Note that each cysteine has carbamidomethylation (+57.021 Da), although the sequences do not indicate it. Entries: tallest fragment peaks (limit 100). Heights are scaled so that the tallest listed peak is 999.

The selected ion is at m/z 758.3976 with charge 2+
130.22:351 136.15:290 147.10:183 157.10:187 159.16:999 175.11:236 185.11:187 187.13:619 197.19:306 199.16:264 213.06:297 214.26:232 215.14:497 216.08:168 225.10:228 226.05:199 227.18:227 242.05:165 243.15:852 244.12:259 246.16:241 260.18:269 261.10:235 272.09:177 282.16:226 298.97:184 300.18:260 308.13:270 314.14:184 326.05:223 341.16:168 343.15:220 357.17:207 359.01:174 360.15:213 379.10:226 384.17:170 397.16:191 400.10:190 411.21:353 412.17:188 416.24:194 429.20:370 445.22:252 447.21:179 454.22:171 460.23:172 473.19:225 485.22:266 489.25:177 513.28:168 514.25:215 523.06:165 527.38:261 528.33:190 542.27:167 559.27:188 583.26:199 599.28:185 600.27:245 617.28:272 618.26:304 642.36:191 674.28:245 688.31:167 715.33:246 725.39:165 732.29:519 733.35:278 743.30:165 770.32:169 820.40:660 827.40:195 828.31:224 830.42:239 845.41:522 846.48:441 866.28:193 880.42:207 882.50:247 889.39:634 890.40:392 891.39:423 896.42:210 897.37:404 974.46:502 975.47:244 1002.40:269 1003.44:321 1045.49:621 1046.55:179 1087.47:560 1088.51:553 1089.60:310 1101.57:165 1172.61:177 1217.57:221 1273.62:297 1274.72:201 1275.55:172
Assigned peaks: 159.16 is a2; 243.15 is y2-NH3; 187.13 is b2; 1087.47 is y9; 845.41 is y7; 732.29 is y6; 974.46 is y8; 429.20 is b4; 411.21 is b4-H2O; 733.35 is y6 13C; 617.28 is y5; 260.18 is y2; 300.18 is b3; 715.33 is y6-NH3 or y12^2; 975.47 is y8 13C; 282.16 is b3-H2O; 357.17 is y3-H2O; 827.40 is y7-H2O; 599.28 is y5-H2O; 147.10 is y1; 272.09 is a3; 489.25 is y4; 542.27 is b5
Proposed peptides:
1. SVLELEIDQNDLK | confident, 99%
Modified residues: none | Elemental formula: C65H110N16O25 | Calculated monoisotopic mass: 1514.7828 Da | Explained intensity: 30% | Backbone bonds with an ion: 10 of 12 | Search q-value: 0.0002 | Protein match: Tetratricopeptide TPR_2 (Tery_0607, Q118M3) | Residues: 590-602 | Species: Trichodesmium erythraeum | Order taken from the database: S1-V2, N10-D11

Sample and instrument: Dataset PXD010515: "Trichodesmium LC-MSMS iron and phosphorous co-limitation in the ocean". Sample: Trichodesmium erythraeum IMS101. Sample details: strain: IMS101. Proteins were cut into peptides with trypsin. MS instrument: Orbitrap Fusion. MS2 resolution: low (0.5 m/z tolerance).